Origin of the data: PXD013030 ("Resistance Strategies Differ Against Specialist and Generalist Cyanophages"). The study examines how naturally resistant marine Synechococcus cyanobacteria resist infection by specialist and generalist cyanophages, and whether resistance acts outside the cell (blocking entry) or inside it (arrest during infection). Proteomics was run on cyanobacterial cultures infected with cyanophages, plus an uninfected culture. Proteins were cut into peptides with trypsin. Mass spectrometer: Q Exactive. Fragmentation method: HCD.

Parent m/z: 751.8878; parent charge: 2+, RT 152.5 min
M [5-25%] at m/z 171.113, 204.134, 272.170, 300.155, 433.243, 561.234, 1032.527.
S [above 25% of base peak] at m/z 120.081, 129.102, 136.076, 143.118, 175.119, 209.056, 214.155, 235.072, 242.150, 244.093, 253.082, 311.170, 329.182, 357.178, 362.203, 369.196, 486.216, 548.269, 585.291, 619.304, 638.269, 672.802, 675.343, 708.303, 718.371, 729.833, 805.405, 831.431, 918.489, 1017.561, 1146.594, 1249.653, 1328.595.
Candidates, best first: no peptide assigned
Measured neutral mass: 1501.761 Da